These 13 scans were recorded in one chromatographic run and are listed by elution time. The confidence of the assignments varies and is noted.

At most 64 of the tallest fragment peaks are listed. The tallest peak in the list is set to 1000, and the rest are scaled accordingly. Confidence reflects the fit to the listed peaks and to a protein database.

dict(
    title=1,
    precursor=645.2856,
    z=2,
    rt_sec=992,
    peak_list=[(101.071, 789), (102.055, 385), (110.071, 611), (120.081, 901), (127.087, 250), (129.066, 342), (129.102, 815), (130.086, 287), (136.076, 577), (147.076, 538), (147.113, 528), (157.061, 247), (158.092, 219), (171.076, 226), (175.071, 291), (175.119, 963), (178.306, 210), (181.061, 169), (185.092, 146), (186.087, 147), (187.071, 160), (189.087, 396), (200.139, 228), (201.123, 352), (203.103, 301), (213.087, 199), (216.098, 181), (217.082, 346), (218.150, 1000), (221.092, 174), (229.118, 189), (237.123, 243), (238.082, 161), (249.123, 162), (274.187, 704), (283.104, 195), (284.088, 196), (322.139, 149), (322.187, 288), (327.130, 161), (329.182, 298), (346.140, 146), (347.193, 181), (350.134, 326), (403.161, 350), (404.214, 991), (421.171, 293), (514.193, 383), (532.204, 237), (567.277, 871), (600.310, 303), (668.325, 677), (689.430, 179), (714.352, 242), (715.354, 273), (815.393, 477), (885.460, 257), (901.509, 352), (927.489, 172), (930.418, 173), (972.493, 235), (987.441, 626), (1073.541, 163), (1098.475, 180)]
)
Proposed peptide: SSQGDFTYGEAK, 0.99
Bond coverage: 10 of 11
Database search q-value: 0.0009
Observed mass: 1288.557 Da
Order not shown by the fragments: none
Peak annotations: 101.071 immonium Q, 102.055 immonium E, 120.081 immonium F, 129.102 y1-H2O, 130.086 y1-NH3, 136.076 immonium Y, 147.076 a2, 147.113 y1, 157.061 b2-H2O, 158.092 internal-QG-CO, 175.071 b2, 186.087 internal-QG, 187.071 internal-GE, 200.139 y2-H2O, 201.123 y2-NH3, 216.098 internal-SQ, 218.150 y2, 221.092 internal-YG, 249.123 internal-FT, 322.139 internal-TYG, 329.182 y3-H2O, 347.193 y3, 350.134 internal-YGE, 404.214 y4, 421.171 internal-GDFT, 567.277 y5, 668.325 y6, 815.393 y7, 930.418 y8, 987.441 y9, 1098.475 y10-NH3

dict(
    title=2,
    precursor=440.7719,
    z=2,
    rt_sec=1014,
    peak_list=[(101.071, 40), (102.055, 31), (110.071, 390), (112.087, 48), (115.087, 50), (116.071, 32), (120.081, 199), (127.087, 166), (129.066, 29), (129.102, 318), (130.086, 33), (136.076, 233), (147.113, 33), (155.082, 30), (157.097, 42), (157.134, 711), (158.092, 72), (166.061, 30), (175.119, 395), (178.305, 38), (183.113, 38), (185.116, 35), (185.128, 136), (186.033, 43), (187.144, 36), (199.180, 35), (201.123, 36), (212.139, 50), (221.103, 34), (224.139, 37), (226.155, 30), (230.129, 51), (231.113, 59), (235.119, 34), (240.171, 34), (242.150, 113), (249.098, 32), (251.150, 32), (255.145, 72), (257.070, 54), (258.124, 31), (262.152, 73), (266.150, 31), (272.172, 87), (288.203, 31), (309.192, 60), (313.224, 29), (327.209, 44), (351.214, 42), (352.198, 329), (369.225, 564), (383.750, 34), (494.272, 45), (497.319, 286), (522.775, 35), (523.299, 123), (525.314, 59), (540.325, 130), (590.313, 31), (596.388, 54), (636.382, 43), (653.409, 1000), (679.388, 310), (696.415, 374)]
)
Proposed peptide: AIGVK[+43.0058]PPR, 0.65; [+43.0058]-AIGVKPPR, 0.25
The fragments leave the site open.
Observed mass: 879.529 Da
Peak annotations (best match): 112.087 immonium R-NH3, 129.102 internal-GV-CO, 157.097 internal-GV, 157.134 a2, 158.092 y1-NH3, 175.119 y1, 185.128 b2, 224.139 b3-H2O, 242.150 b3, 255.145 y2-NH3, 262.152 y4-NH3++, 272.172 y2, 351.214 y3-H2O, 352.198 y3-NH3, 369.225 y3, 523.299 y4-NH3, 540.325 y4, 679.388 y6-NH3, 696.415 y6

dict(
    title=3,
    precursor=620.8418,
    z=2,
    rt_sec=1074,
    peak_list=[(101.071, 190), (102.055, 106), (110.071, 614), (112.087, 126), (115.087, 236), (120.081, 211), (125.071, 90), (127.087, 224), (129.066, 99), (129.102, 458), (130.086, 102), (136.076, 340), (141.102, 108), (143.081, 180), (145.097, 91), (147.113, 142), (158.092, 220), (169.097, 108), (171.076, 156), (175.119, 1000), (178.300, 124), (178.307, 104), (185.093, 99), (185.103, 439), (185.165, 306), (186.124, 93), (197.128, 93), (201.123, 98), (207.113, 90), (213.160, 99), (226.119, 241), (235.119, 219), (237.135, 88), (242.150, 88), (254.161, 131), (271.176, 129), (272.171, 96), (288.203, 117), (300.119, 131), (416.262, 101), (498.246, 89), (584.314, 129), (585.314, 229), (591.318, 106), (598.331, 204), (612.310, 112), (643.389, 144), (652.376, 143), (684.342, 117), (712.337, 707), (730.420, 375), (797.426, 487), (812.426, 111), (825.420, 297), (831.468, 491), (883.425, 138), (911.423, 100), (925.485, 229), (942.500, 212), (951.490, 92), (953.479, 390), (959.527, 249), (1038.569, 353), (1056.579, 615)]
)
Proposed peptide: [+27.9949]-RPQTSNIQIR, 0.90
Bond coverage: 9 of 9
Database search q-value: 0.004
Observed mass: 1239.669 Da
Order not shown by the fragments: none
Peak annotations: 101.071 immonium Q, 112.087 immonium R-NH3, 158.092 y1-NH3, 175.119 y1, 185.103 b1, 226.119 internal-PQ, 242.150 internal-IQ, 254.161 a2, 271.176 y2-NH3, 288.203 y2, 416.262 y3, 643.389 y5, 684.342 a6, 712.337 b6, 730.420 y6, 797.426 a7, 825.420 b7, 831.468 y7, 925.485 a8, 942.500 y8-NH3, 953.479 b8, 959.527 y8, 1038.569 y9-H2O, 1056.579 y9

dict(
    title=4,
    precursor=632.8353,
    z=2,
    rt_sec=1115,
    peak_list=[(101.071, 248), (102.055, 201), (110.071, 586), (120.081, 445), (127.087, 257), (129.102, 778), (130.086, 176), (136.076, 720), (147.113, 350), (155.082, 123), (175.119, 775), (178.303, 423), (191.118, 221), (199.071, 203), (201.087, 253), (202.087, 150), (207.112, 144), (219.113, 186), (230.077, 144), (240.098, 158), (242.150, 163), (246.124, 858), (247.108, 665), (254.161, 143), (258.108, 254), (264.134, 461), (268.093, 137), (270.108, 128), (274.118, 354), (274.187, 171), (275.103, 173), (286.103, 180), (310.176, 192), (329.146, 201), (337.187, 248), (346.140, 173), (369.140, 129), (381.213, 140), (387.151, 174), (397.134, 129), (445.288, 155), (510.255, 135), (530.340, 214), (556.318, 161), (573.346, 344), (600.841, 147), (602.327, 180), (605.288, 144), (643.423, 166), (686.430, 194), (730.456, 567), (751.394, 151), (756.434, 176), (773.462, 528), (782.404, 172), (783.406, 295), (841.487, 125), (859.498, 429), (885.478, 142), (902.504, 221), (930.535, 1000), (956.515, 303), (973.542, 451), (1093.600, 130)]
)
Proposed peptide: QYAESIQK[+43.0058]VR, 0.90
Bond coverage: 8 of 9
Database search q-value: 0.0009
Observed mass: 1263.656 Da
Order not shown by the fragments: Q1-Y2
Peak annotations: 101.071 a1, 102.055 immonium E, 136.076 immonium Y, 175.119 y1, 264.134 a2, 274.118 b2-H2O, 274.187 y2, 275.103 b2-NH3, 346.140 b3-NH3, 445.288 y3, 556.318 y4-NH3, 573.346 y4, 686.430 y5, 756.434 y6-NH3, 773.462 y6, 885.478 y7-NH3, 902.504 y7, 956.515 y8-NH3, 973.542 y8

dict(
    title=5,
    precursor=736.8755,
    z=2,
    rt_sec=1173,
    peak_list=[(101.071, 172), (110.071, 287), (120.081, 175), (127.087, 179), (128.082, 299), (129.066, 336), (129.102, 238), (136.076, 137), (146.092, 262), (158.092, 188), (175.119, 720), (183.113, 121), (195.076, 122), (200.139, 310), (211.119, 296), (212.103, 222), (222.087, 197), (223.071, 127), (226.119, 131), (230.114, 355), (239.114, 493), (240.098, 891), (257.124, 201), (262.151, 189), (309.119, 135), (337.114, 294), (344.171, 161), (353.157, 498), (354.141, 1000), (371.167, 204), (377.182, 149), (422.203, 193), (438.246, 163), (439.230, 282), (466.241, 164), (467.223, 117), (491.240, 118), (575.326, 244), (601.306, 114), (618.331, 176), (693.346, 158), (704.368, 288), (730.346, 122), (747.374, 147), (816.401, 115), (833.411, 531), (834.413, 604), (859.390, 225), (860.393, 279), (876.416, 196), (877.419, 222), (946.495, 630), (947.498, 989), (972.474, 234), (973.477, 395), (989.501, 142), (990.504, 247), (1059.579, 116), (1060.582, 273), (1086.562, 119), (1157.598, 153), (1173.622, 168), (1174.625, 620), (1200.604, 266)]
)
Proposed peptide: QQNIIEEANK[+43.0058]SR, 0.80
Observed mass: 1471.736 Da
Peak annotations: 101.071 a1, 158.092 y1-NH3, 175.119 y1, 239.114 b2-H2O, 240.098 b2-NH3, 257.124 b2, 262.151 y2, 353.157 b3-H2O, 354.141 b3-NH3, 371.167 b3, 466.241 b4-H2O, 467.223 b4-NH3, 601.306 y5-NH3, 618.331 y5, 730.346 y6-NH3, 747.374 y6, 859.390 y7-NH3, 876.416 y7, 972.474 y8-NH3, 989.501 y8

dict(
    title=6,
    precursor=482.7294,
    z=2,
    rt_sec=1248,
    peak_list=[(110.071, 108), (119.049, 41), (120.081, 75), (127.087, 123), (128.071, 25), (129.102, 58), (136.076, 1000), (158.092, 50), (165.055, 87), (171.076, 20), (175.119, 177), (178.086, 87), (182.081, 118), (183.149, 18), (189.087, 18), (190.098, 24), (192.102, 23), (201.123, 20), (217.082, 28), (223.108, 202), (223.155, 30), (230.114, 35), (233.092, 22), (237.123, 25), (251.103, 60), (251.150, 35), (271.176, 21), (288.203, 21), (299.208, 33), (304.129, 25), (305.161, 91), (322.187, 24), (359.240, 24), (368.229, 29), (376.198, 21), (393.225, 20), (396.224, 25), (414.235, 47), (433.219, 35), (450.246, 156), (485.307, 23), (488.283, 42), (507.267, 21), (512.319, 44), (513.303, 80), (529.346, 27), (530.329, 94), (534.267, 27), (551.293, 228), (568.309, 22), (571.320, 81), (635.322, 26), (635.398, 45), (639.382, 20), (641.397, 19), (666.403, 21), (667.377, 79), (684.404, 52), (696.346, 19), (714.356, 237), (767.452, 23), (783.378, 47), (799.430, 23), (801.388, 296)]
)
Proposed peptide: YSYTGAFR, 0.99
Bond coverage: 7 of 7
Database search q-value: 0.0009
Observed mass: 963.444 Da
Order not shown by the fragments: none
Peak annotations: 120.081 immonium F, 136.076 immonium Y, 158.092 y1-NH3, 175.119 y1, 223.108 a2, 230.114 internal-TGA, 233.092 b2-H2O, 251.103 b2, 305.161 y2-NH3, 322.187 y2, 376.198 y3-NH3, 393.225 y3, 433.219 y4-NH3, 450.246 y4, 534.267 y5-NH3, 551.293 y5, 696.346 y6-H2O, 714.356 y6, 783.378 y7-H2O, 801.388 y7

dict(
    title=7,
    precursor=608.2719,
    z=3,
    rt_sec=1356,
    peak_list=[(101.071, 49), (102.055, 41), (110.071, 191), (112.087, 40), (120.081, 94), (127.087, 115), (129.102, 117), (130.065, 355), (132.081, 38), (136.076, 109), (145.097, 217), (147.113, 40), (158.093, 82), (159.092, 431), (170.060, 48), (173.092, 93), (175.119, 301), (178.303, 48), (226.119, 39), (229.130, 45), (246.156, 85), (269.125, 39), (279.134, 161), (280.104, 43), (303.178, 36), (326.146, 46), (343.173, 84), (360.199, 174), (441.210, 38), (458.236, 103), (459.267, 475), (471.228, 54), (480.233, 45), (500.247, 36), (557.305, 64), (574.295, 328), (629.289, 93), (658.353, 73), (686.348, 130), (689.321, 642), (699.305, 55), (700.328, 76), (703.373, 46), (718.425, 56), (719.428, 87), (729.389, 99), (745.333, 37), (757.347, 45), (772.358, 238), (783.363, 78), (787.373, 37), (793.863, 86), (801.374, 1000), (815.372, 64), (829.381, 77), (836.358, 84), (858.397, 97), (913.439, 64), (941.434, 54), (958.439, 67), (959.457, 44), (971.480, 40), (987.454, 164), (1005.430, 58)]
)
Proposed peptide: TAERVEDWM[+15.9949]DDVNAR, 0.99
Bond coverage: 12 of 14
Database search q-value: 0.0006
Observed mass: 1821.794 Da
Order not shown by the fragments: T1-A2, E3-R4
Peak annotations: 102.055 immonium E, 112.087 immonium R-NH3, 145.097 a2, 158.093 y1-NH3, 159.092 immonium W, 173.092 b2, 175.119 y1, 229.130 y2-NH3, 246.156 y2, 279.134 y5-NH3++, 343.173 y3-NH3, 360.199 y3, 441.210 b4-NH3, 458.236 b4, 459.267 y4, 500.247 internal-RVED, 557.305 b5, 574.295 y5, 658.353 a6, 686.348 b6, 689.321 y6, 772.358 y7-CH4SO, 783.363 b7-H2O, 801.374 b7, 836.358 y7, 958.439 y8-CH4SO, 959.457 a8, 987.454 b8

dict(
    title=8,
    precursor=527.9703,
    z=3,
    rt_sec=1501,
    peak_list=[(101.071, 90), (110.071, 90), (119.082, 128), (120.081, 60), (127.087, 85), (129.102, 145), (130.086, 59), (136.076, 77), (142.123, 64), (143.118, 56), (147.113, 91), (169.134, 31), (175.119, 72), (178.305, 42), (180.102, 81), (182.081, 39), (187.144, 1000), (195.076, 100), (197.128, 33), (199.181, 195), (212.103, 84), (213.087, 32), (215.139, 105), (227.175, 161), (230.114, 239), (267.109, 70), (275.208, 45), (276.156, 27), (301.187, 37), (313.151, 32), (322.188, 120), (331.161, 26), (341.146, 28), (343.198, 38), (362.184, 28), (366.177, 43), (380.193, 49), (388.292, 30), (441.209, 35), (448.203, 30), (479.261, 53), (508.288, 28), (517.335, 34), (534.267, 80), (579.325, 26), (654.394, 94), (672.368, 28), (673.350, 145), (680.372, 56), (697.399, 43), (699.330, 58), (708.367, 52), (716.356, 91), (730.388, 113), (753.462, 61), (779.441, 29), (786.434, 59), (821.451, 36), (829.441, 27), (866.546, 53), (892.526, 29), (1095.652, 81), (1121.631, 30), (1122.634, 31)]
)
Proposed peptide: no reliable match
Observed mass: 1580.889 Da

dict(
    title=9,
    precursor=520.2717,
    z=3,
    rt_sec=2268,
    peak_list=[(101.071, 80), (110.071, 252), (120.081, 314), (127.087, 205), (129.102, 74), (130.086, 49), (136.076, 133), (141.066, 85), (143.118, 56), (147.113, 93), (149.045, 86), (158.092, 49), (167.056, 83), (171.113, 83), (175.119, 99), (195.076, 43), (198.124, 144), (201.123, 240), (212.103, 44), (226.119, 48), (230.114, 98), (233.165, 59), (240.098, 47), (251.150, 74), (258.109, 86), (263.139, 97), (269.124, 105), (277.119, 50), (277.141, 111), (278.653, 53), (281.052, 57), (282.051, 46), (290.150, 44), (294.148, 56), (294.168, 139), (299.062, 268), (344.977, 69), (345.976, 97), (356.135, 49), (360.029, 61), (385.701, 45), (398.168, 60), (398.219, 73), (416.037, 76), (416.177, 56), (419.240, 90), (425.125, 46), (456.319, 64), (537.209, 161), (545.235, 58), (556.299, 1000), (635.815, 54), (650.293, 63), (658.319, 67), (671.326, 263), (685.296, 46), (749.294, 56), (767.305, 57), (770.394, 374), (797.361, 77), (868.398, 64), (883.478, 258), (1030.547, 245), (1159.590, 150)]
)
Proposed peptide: IGTQEFIVDHRPF, 0.99
Bond coverage: 9 of 12
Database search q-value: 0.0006
Observed mass: 1557.793 Da
Order not shown by the fragments: I1-G2, T3-Q4, P12-F13
Peak annotations: 101.071 immonium Q, 110.071 immonium H, 120.081 immonium F, 143.118 a2, 171.113 b2, 212.103 internal-TQ-H2O, 230.114 internal-TQ, 240.098 internal-QE-H2O, 258.109 internal-QE, 263.139 y2, 277.119 internal-EF, 278.653 y4++, 294.168 internal-HR, 385.701 y6++, 416.177 internal-GTQE, 419.240 y3, 556.299 y4, 635.815 y10-NH3++, 658.319 b6-H2O, 671.326 y5, 770.394 y6, 883.478 y7, 1030.547 y8, 1159.590 y9

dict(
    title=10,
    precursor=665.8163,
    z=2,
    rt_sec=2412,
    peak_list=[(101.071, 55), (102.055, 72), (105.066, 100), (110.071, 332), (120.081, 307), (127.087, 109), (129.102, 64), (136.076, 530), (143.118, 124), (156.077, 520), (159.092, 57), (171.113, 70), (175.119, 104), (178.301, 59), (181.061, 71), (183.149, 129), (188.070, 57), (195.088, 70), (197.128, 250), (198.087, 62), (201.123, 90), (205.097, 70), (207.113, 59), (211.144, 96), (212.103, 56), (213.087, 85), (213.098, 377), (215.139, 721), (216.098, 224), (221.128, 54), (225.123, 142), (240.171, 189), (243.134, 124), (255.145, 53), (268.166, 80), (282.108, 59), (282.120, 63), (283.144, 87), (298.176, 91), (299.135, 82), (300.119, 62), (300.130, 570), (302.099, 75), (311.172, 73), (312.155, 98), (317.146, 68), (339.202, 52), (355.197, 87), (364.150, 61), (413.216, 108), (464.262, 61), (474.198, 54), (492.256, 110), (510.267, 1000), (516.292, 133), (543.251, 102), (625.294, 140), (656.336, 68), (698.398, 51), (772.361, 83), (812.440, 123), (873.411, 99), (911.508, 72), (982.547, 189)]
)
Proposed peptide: ELSQTFDPLSGH, 0.99
Bond coverage: 9 of 11
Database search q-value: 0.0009
Observed mass: 1329.618 Da
Order not shown by the fragments: E1-L2, S3-Q4
Peak annotations: 101.071 immonium Q, 102.055 a1, 110.071 immonium H, 120.081 immonium F, 156.077 y1, 183.149 internal-PL-CO, 195.088 y2-H2O, 198.087 internal-SQ-H2O, 201.123 internal-LS, 211.144 internal-PL, 213.087 internal-DP, 213.098 y2, 215.139 a2, 216.098 internal-SQ, 225.123 b2-H2O, 243.134 b2, 282.120 y3-H2O, 298.176 internal-PLS, 299.135 internal-SQT-H2O, 300.130 y3, 312.155 b3-H2O, 317.146 internal-SQT, 355.197 internal-PLSG, 364.150 internal-TFD, 413.216 y4, 492.256 y5-H2O, 510.267 y5, 625.294 y6, 772.361 y7, 873.411 y8

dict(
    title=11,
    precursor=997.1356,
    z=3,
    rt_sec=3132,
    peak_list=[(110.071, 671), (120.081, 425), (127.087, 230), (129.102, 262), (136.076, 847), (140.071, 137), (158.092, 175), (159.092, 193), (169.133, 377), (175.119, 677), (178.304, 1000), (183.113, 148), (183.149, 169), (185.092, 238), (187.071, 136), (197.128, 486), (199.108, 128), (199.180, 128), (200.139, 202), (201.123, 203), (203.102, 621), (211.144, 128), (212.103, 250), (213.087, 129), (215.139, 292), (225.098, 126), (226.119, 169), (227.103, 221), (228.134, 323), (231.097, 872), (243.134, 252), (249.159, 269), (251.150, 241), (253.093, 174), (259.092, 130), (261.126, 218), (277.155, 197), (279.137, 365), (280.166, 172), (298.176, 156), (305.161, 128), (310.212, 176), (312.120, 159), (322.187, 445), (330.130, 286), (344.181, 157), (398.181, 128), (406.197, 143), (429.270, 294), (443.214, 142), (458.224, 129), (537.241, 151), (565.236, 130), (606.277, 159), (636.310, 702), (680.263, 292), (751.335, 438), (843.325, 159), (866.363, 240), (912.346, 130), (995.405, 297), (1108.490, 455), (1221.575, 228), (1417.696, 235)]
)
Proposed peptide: TELNLPESNHDYSAPVILEDDANEFR selected as M+1, 0.98
Bond coverage: 13 of 25
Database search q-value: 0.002
Observed mass: 2988.385 Da (M+1 peak)
Order not shown by the fragments: T1-E2, L5-A14, P15-V16, A22-N23
Peak annotations: 110.071 immonium H, 120.081 immonium F, 136.076 immonium Y, 158.092 y1-NH3, 169.133 internal-PV-CO, 175.119 y1, 183.149 internal-LP-CO, 187.071 internal-DA, 197.128 internal-PV, 199.108 internal-PE-CO, 200.139 internal-LN-CO, 203.102 a2, 211.144 internal-LP, 213.087 b2-H2O, 215.139 internal-EL-CO, 225.098 internal-HD-CO, 226.119 y3++, 227.103 internal-PE, 228.134 internal-LN, 231.097 b2, 243.134 internal-EL, 253.093 internal-HD, 305.161 y2-NH3, 310.212 internal-PVI, 322.187 y2, 344.181 b3, 458.224 b4, 565.236 internal-PESNH, 636.310 y5, 680.263 internal-PESNHD, 751.335 y6, 866.363 y7, 995.405 y8, 1108.490 y9, 1221.575 y10, 1417.696 y12

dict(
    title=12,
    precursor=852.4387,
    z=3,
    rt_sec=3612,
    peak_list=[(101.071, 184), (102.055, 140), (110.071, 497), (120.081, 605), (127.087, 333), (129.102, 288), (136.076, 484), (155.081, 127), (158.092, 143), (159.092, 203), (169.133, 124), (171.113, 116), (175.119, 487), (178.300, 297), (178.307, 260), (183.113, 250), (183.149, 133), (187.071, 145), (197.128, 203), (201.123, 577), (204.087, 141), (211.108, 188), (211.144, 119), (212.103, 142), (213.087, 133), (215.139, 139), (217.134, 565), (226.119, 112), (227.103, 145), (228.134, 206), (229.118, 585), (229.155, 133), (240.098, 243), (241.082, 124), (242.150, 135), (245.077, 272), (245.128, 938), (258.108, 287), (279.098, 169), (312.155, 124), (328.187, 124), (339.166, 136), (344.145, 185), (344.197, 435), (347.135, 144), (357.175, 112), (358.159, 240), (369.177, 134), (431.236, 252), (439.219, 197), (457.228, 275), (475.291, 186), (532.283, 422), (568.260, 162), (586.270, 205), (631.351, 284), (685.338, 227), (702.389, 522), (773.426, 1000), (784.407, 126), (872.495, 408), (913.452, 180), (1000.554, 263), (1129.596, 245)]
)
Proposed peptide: EVLDEVVEVQEGVEQVAAVTGQAR selected as M+1, 0.99
Bond coverage: 15 of 23
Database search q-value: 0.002
Observed mass: 2554.294 Da (M+1 peak)
Order not shown by the fragments: E1-V2, L3-D4, V9-V13, G21-A23
Peak annotations: 101.071 immonium Q, 102.055 a1, 158.092 y1-NH3, 171.113 internal-VA, 175.119 y1, 187.071 internal-EG, 201.123 a2, 211.108 b2-H2O, 228.134 internal-VQ, 229.118 b2, 240.098 internal-QE-H2O, 242.150 internal-VAA, 245.077 internal-DE, 258.108 internal-QE, 328.187 internal-VLD, 339.166 internal-EVQ-H2O, 344.145 internal-DEV, 357.175 internal-EVQ, 358.159 internal-LDE, 431.236 y4, 439.219 b4-H2O, 457.228 b4, 532.283 y5, 568.260 b5-H2O, 586.270 b5, 631.351 y6, 685.338 b6, 702.389 y7, 773.426 y8, 784.407 b7, 872.495 y9, 913.452 b8, 1000.554 y10, 1129.596 y11

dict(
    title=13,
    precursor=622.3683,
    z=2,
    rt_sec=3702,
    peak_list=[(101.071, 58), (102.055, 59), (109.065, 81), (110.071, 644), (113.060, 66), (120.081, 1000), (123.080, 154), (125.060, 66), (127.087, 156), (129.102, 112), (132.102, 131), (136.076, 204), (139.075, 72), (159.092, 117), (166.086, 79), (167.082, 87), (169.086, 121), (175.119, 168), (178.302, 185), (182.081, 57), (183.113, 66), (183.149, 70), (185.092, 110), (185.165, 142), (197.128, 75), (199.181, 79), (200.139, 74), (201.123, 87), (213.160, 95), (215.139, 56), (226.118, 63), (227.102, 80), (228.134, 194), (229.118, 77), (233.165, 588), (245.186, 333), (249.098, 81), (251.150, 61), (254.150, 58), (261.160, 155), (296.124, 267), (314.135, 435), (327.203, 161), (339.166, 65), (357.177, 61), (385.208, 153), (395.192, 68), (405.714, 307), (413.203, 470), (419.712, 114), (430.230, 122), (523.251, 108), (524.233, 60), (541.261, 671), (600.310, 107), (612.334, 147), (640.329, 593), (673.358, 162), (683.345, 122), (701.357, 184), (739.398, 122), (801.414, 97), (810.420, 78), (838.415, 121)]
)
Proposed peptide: FLPSEVQVVLL, 0.70
Observed mass: 1242.722 Da
Peak annotations: 101.071 immonium Q, 102.055 immonium E, 120.081 immonium F, 132.102 y1, 233.165 a2, 245.186 y2, 261.160 b2, 296.124 internal-PSE-H2O, 314.135 internal-PSE, 327.203 internal-VQV, 339.166 internal-EVQ-H2O, 357.177 internal-EVQ, 413.203 internal-PSEV, 541.261 internal-PSEVQ, 640.329 internal-PSEVQV, 673.358 b6, 801.414 b7

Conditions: Origin (species): Scylla paramamosain. Digestion of the proteins employed trypsin. Run on Orbitrap Fusion Lumos, fragmented with HCD.